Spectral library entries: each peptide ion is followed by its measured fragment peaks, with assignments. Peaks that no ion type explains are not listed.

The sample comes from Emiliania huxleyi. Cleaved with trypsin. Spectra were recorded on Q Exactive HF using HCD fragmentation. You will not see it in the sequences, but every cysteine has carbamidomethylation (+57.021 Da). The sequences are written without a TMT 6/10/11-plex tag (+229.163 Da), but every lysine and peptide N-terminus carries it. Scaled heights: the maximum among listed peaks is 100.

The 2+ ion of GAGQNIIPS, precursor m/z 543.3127
- 185.092   2 [y2-H2O]
- 203.103   100 [y2]
- 230.170   80 [whole tag]
- 287.192   5 [b1]
- 316.187   1 [y3]
- 330.233   3 [a2]
- 358.229   14 [b2]
- 415.250   13 [b3]
- 629.357   10 [a5]
- 657.352   67 [b5]
- 742.442   8 [a6]
- 770.437   8 [b6]
How sure: 0.98

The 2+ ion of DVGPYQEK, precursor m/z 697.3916
- 136.076   3 [imm Y]
- 230.170   74 [whole tag]
- 233.129   7 [int PY-CO]
- 258.109   1 [int QE]
- 261.123   1 [int PY]
- 318.145   1 [int GPY]
- 345.197   100 [b1]
- 376.276   37 [y1]
- 389.182   3 [int PYQ]
- 416.271   24 [a2]
- 444.266   25 [b2]
- 487.307   4 [y2-H2O]
- 501.287   23 [b3]
- 505.319   13 [y2]
- 598.341   2 [b4]
- 615.367   1 [y3-H2O]
- 616.349   4 [y3-NH3]
- 633.377   9 [y3]
- 688.383   3 [p-H2O++]
- 733.408   8 [a5]
- 761.404   5 [b5]
- 778.429   4 [y4-H2O]
- 796.439   3 [y4]
- 861.467   1 [a6]
- 889.461   7 [b6]
- 893.495   12 [y5]
- 932.503   1 [y6-H2O]
- 933.486   1 [y6-NH3]
- 950.514   16 [y6]
- 990.510   1 [a7]
- 1018.505   6 [b7]
- 1049.583   10 [y7]
How sure: 0.99

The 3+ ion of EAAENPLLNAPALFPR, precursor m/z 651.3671
- 102.056   9 [imm E]
- 120.081   63 [imm F]
- 158.093   15 [y1-NH3]
- 175.119   43 [y1]
- 230.171   100 [whole tag]
- 255.145   16 [y2-NH3]
- 272.172   17 [y2]
- 282.181   16 [int PAL]
- 359.214   13 [b1]
- 430.250   27 [b2]
- 501.287   34 [b3]
- 532.325   8 [y4]
- 603.362   7 [y5]
- 630.330   32 [b4]
- 700.414   29 [y6]
- 744.373   85 [b5]
- 771.450   8 [y7]
- 885.494   14 [y8]
- 998.579   9 [y9]
How sure: 0.99

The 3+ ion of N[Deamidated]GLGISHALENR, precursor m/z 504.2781
- 110.072   64 [imm H]
- 112.087   4 [imm R-NH3]
- 157.134   4 [int AL-CO]
- 158.093   13 [y1-NH3]
- 175.119   39 [y1]
- 181.109   4 [int HA-CO]
- 185.129   4 [int AL]
- 197.104   6 [int SH-CO]
- 207.088   4 [int SH-H2O]
- 209.104   9 [int HA]
- 225.098   10 [int SH]
- 230.171   100 [whole tag]
- 272.136   13 [y2-NH3]
- 289.162   23 [y2]
- 296.136   5 [int SHA]
- 345.197   32 [b1]
- 370.197   4 [y6++]
- 402.219   9 [b2]
- 487.308   14 [a3]
- 515.303   9 [b3]
- 531.289   11 [y4]
- 544.329   3 [a4]
- 572.325   33 [b4]
- 602.326   18 [y5]
- 657.413   6 [a5]
- 685.407   5 [b5]
- 754.430   5 [b6-H2O]
- 772.440   6 [b6]
- 826.416   3 [y7]
How sure: 0.99

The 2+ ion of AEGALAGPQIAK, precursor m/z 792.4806
- 226.119   7 [int AGP]
- 230.171   100 [whole tag]
- 273.213   16 [a1]
- 301.208   18 [b1]
- 376.276   28 [y1]
- 402.256   7 [a2]
- 430.250   16 [b2]
- 447.313   18 [y2]
- 487.272   14 [b3]
- 530.314   13 [a4]
- 558.309   27 [b4]
- 560.397   6 [y3]
- 643.398   5 [a5]
- 671.394   19 [b5]
- 742.430   8 [b6]
- 785.508   5 [y5]
- 799.451   6 [b7]
- 842.531   10 [y6]
- 913.568   5 [y7]
- 1024.562   4 [b9]
How sure: 0.99